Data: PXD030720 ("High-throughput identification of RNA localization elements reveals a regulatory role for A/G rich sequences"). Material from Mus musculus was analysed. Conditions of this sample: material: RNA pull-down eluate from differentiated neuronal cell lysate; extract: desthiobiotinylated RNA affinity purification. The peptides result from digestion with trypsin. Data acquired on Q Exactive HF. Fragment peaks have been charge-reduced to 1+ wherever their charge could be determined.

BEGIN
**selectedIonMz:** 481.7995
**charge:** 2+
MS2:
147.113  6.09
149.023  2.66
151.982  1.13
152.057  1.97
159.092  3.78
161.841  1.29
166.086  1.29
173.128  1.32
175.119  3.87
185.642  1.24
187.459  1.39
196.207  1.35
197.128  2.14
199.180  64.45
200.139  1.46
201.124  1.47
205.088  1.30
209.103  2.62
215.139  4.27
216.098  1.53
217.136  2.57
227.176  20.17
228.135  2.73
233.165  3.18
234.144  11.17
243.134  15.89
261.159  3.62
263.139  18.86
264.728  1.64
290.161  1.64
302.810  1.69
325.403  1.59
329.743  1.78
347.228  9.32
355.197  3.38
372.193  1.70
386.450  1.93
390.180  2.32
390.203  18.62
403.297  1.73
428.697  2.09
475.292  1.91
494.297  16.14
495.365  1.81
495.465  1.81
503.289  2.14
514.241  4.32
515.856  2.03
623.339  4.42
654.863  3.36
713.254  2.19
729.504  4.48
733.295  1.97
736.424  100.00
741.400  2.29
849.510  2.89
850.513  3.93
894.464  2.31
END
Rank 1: IILEFLSK
Probability correct: 99%
Close rivals: -
Mods: none
Molecular formula: C47H79N9O12
Calculated mass: 961.5848 Da
Precursor error: -0.4 ppm
Bond coverage: 7 of 7
From protein: DNA mismatch repair protein Msh2 (Msh2, P43247)
Location: 883-890
Fragment assignments:
  147.113 y1+
  173.128 internal-LS-CO
  199.180 a2+
  201.124 internal-LS
  215.139 internal-LE-CO
  227.176 b2+
  233.165 internal-FL-CO
  234.144 y2+
  243.134 internal-LE
  261.159 internal-FL
  347.228 y3+
  372.193 internal-LEF-H2O
  390.203 internal-LEF
  494.297 y4+
  503.289 internal-ILEF
  623.339 y5+
  736.424 y6+
  849.510 y7+